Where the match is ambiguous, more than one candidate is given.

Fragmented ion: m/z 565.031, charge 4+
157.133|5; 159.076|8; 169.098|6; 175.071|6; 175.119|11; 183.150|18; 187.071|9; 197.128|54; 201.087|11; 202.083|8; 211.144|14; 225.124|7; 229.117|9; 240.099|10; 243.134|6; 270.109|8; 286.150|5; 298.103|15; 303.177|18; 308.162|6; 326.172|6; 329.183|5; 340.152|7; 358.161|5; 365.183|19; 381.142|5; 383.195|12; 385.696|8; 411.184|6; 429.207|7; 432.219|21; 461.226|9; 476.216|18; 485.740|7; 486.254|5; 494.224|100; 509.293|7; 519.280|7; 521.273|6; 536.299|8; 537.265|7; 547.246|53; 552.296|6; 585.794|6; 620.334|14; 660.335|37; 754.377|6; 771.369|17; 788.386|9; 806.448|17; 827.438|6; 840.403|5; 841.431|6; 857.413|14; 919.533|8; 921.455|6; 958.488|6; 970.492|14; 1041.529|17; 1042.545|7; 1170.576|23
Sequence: SNQIREELAEIDAQIDEQR [almost certain, 99%]
PTMs: none; Formula: C92H153N29O37; Calculated mass: 2256.0982 Da; Cleavages seen: 11 of 18; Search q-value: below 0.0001; Protein match: Chromosome partition protein Smc (smc, Q1LNG7); Protein positions: 736-754; Organism: Cupriavidus metallidurans; Order not shown by the fragments: S1-N2, Q3-E7, I11-A13
Peak identities: y1 (175.119); y2 (303.177); y3 (432.219); y4 (547.246); y5 (660.335); y6 (788.386); b2 (202.083); b7 (857.413); b7++ (429.207); b8 (970.492); b9 (1041.529); b9++ (521.273); b10 (1170.576); b10++ (585.794); y2-NH3 (286.150); y6-NH3 (771.369); y6-H2O++ (385.696); y7-H2O (841.431); int EID-H2O (340.152); int EID (358.161)

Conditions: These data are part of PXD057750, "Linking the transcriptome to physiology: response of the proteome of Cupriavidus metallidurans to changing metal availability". The biological material was derived from Cupriavidus metallidurans CH34. Sample conditions: medium: Tris-buffered mineral salt medium with sodium gluconate. The proteins were cleaved with trypsin. Run on Orbitrap Exploris 480, fragmented with HCD.